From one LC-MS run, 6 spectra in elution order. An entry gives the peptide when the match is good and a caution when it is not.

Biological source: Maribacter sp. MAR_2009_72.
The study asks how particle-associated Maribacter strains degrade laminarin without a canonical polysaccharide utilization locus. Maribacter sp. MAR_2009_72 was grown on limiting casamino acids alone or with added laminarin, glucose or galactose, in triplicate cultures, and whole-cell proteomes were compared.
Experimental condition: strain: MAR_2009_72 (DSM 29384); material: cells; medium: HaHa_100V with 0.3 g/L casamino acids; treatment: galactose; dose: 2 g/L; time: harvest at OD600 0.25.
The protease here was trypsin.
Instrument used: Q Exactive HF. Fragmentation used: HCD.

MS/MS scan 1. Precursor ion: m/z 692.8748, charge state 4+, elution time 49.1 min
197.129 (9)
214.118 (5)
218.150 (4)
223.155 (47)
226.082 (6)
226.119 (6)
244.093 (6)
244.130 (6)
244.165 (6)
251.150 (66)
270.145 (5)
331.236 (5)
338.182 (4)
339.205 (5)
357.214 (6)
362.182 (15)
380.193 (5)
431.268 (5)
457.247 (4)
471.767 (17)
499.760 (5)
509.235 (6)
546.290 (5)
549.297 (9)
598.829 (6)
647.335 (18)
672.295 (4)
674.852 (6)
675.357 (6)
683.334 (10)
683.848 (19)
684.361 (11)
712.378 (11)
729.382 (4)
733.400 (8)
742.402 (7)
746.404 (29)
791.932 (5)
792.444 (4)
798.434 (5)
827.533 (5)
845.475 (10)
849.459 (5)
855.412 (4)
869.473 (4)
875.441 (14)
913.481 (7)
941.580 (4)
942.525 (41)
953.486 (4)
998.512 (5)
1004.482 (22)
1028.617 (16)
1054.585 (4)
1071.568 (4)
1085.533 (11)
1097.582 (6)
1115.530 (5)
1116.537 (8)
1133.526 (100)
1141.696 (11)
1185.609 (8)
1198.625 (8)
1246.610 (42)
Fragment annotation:
| m/z | ion |
|---|---|
| 471.767 | y9++ |
| 499.760 | b9++ |
| 546.290 | y5+ |
| 549.297 | b10++ |
| 598.829 | b11++ |
| 647.335 | y6+ |
| 684.361 | b13-NH3++ |
| 729.382 | y7-NH3+ |
| 733.400 | b14-H2O++ |
| 742.402 | b14++ |
| 746.404 | y7+ |
| 791.932 | b15++ |
| 798.434 | b7+ |
| 845.475 | y8+ |
| 869.473 | b8+ |
| 913.481 | b17++ |
| 942.525 | y9+ |
| 953.486 | b18-NH3++ |
| 998.512 | b9+ |
| 1071.568 | y10+ |
| 1097.582 | b10+ |
| 1185.609 | y11+ |
Assignment: KKESPVEAEVVTSVVNEPVVTDNAVK picked at isotope +1
Posterior probability: 99%
Lower-ranked matches: nothing close
Formula: C120H203N31O43; Bond coverage: 13 of 25; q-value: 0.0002; Precursor neutral mass: 2767.470 Da (M+1 peak); Residues whose order the peaks leave open: K1-E7, T12-V14, D22-K26

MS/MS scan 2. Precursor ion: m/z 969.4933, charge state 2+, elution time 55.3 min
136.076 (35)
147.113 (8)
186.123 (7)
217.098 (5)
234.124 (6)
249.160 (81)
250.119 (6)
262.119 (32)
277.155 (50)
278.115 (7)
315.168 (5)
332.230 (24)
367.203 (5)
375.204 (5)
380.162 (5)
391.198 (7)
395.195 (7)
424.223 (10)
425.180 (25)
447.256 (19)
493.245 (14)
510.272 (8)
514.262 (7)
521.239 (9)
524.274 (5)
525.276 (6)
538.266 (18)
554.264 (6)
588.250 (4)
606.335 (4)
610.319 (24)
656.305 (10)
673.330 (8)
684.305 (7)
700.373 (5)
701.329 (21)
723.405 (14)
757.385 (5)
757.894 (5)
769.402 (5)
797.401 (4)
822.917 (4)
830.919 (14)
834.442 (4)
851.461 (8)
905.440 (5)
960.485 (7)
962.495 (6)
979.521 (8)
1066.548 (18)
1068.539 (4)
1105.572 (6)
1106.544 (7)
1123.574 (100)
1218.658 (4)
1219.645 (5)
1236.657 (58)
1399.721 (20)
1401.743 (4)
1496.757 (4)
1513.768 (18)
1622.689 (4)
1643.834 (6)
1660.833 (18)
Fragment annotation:
| m/z | ion |
|---|---|
| 136.076 | Y immonium |
| 147.113 | y1+ |
| 186.123 | internal-GK |
| 234.124 | internal-FN-CO |
| 249.160 | a2+ |
| 250.119 | internal-NY-CO |
| 262.119 | internal-FN |
| 277.155 | b2+ |
| 278.115 | internal-NY |
| 332.230 | y3+ |
| 375.204 | internal-IFN |
| 391.198 | internal-NYL |
| 424.223 | b3+ |
| 425.180 | internal-FNY |
| 447.256 | y4+ |
| 510.272 | a4+ |
| 521.239 | b4-NH3+ |
| 538.266 | b4+ |
| 610.319 | y5+ |
| 673.330 | a5+ |
| 684.305 | b5-NH3+ |
| 701.329 | b5+ |
| 723.405 | y6+ |
| 757.385 | y13++ |
| 757.894 | y13++ 13C |
| 830.919 | y14++ |
| 834.442 | y7-NH3+ |
| 851.461 | y7+ |
| 960.485 | prec-NH3++ |
| 962.495 | y8-NH3+ |
| 979.521 | y8+ |
| 1066.548 | y9+ |
| 1105.572 | y10-H2O+ |
| 1106.544 | y10-NH3+ |
| 1123.574 | y10+ |
| 1218.658 | y11-H2O+ |
| 1236.657 | y11+ |
| 1399.721 | y12+ |
| 1513.768 | y13+ |
| 1660.833 | y14+ |
Assignment: YIFNYLGSQQLYDGKK picked at isotope +1
Posterior probability: 99%
Lower-ranked matches: nothing close
Formula: C91H133N21O26; Bond coverage: 13 of 15; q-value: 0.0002; Precursor neutral mass: 1936.972 Da (M+1 peak); Residues whose order the peaks leave open: Y1-I2, G14-K15

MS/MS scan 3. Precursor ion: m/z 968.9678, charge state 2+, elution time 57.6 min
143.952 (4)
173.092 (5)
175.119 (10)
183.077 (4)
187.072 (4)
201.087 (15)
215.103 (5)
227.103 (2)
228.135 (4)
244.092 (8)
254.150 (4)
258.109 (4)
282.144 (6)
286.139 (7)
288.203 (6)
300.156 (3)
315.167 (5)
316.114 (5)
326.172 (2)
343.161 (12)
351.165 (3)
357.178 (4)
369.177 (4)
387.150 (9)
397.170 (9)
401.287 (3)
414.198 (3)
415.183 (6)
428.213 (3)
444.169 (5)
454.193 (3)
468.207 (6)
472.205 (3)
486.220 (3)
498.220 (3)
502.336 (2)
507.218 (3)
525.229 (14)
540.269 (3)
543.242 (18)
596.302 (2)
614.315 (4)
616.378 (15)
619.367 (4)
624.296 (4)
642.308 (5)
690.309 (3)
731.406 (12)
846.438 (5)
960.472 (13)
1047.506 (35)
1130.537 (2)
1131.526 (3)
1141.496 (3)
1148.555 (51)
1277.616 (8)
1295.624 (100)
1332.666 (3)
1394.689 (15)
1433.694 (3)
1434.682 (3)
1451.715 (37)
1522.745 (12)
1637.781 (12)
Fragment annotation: nothing assigned
Assignment: none found
Precursor neutral mass: 1935.921 Da

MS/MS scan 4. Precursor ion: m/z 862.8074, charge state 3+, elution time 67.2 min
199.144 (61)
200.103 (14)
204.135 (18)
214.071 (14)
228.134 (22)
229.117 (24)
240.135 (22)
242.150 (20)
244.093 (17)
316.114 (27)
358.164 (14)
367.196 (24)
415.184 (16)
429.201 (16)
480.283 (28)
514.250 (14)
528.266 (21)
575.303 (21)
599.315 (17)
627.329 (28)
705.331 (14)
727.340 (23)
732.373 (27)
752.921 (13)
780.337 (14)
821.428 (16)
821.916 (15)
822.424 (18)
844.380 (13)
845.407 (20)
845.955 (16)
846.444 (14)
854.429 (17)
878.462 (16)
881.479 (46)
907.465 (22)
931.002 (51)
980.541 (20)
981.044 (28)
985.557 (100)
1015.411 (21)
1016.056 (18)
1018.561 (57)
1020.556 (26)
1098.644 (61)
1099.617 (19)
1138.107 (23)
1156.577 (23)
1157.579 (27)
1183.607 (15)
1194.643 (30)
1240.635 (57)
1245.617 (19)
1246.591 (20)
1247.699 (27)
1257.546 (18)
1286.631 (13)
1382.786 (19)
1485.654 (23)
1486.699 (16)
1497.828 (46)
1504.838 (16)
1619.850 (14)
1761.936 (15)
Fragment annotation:
| m/z | ion |
|---|---|
| 199.144 | b2+ |
| 204.135 | y2+ |
| 242.150 | internal-VAA |
| 244.093 | internal-ADG |
| 316.114 | internal-DEA |
| 358.164 | internal-LDE |
| 367.196 | y3+ |
| 415.184 | internal-DEAV |
| 429.201 | internal-LDEA |
| 480.283 | y4+ |
| 627.329 | b6+ |
| 752.921 | y14++ |
| 845.955 | y16++ |
| 881.479 | y17++ |
| 931.002 | y18++ |
| 980.541 | y19++ |
| 981.044 | y19++ 13C |
| 1016.056 | y20++ |
| 1018.561 | y9+ |
| 1138.107 | y22++ |
| 1183.607 | b23-NH3++ |
| 1194.643 | y23++ |
| 1240.635 | b13+ |
| 1247.699 | y11+ |
| 1504.838 | y14+ |
| 1619.850 | y15+ |
| 1761.936 | y17+ |
Assignment: VVLDEAVVAADGTVTKPE[Methyl]NAILYGK
Posterior probability: 85%
Lower-ranked matches: nothing close
Formula: C116H192N28O38; Bond coverage: 15 of 24; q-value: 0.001; Protein: Large-conductance mechanosensitive channel (mscL, A0A1H4KQP4); Location: 57-81; Precursor neutral mass: 2585.400 Da; Residues whose order the peaks leave open: D4-E5, G12-T13, T15-K16, P17-I21, G24-K25

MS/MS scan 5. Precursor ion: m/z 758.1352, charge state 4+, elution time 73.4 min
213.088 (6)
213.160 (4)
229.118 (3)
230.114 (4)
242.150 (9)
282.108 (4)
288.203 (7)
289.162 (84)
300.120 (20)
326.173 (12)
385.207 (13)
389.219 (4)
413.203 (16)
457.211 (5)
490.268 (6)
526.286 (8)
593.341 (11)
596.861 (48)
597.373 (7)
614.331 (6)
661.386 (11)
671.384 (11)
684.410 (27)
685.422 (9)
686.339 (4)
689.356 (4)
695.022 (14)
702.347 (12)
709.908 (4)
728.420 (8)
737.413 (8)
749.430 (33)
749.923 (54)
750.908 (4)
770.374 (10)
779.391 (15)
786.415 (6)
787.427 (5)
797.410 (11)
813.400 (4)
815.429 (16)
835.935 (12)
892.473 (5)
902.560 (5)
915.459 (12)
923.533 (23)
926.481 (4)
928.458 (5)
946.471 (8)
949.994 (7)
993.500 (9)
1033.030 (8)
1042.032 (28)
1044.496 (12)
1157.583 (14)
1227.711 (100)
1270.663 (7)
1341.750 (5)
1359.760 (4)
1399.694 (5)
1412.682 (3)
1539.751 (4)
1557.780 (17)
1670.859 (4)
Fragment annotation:
| m/z | ion |
|---|---|
| 242.150 | b2+ |
| 282.108 | internal-PSD-H2O |
| 300.120 | internal-PSD |
| 326.173 | internal-PDL |
| 389.219 | b3+ |
| 413.203 | internal-PSDI |
| 457.211 | internal-PDLM |
| 490.268 | b4+ |
| 526.286 | internal-PSDII |
| 671.384 | y6+ |
| 695.022 | y19+++ |
| 702.347 | b6+ |
| 779.391 | y14++ |
| 786.415 | y7+ |
| 815.429 | b7+ |
| 835.935 | y15++ |
| 892.473 | y16++ |
| 915.459 | y8+ |
| 928.458 | b8-H2O+ |
| 946.471 | b8+ |
| 949.994 | y17++ |
| 993.500 | y18++ |
| 1033.030 | y19-H2O++ |
| 1042.032 | y19++ |
| 1044.496 | y9+ |
| 1157.583 | y10+ |
| 1270.663 | y11+ |
| 1399.694 | y12+ |
| 1539.751 | y14-H2O+ |
| 1557.780 | y14+ |
| 1670.859 | y15+ |
Assignment: IQFTPDLMPSDIIGTEILEEDHTTGKK picked at isotope +1
Posterior probability: 99%
Lower-ranked matches: nothing close
Formula: C133H214N32O46S; Bond coverage: 18 of 26; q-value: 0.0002; Precursor neutral mass: 3028.512 Da (M+1 peak); Residues whose order the peaks leave open: I1-Q2, P5-D6, G14-T15, H22-K27

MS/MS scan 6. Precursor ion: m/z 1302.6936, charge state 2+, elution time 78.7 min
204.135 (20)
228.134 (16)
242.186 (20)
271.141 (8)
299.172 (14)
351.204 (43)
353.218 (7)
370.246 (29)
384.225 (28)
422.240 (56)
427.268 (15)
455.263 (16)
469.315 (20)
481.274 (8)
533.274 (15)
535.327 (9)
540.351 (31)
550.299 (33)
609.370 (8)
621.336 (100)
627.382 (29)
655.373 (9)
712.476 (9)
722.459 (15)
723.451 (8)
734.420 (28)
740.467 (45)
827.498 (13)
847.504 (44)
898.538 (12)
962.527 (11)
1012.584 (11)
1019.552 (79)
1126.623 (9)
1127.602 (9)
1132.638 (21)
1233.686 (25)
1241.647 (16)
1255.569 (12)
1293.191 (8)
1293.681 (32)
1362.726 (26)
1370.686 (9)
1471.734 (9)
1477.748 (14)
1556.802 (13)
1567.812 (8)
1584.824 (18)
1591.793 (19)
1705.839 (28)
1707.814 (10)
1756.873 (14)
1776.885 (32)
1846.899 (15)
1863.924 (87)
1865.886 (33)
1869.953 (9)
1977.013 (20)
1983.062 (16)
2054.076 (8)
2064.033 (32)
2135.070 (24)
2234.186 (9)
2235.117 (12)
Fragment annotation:
| m/z | ion |
|---|---|
| 204.135 | y2+ |
| 228.134 | internal-QV |
| 242.186 | b2+ |
| 271.141 | internal-AQA |
| 299.172 | internal-QVA |
| 351.204 | y3+ |
| 353.218 | b3-NH3+ |
| 370.246 | b3+ |
| 384.225 | internal-IAQA |
| 422.240 | y4+ |
| 427.268 | internal-KQVA |
| 469.315 | b4+ |
| 533.274 | y5-NH3+ |
| 540.351 | b5+ |
| 550.299 | y5+ |
| 609.370 | b6-H2O+ |
| 621.336 | y6+ |
| 627.382 | b6+ |
| 712.476 | a7+ |
| 722.459 | b7-H2O+ |
| 734.420 | y7+ |
| 740.467 | b7+ |
| 827.498 | b8+ |
| 847.504 | y8+ |
| 898.538 | b9+ |
| 962.527 | y9+ |
| 1012.584 | b10+ |
| 1019.552 | y10+ |
| 1126.623 | b11+ |
| 1132.638 | y11+ |
| 1233.686 | y12+ |
| 1241.647 | b12+ |
| 1293.191 | prec-H2O++ |
| 1293.681 | prec-NH3++ |
| 1362.726 | y13+ |
| 1370.686 | b13+ |
| 1471.734 | b14+ |
| 1477.748 | y14+ |
| 1567.812 | b15-NH3+ |
| 1584.824 | b15+ |
| 1591.793 | y15+ |
| 1705.839 | y16+ |
| 1756.873 | b17+ |
| 1776.885 | y17+ |
| 1846.899 | y18-NH3+ |
| 1863.924 | y18+ |
| 1869.953 | b18+ |
| 2054.076 | b20+ |
| 2064.033 | y20+ |
| 2135.070 | y21+ |
Assignment: IKQVASISANNDETIGDLIAQAFGK picked at isotope +1
Posterior probability: 99%
Lower-ranked matches: nothing close
Formula: C113H187N31O39; Bond coverage: 22 of 24; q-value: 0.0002; Precursor neutral mass: 2603.373 Da (M+1 peak); Residues whose order the peaks leave open: I1-K2, G24-K25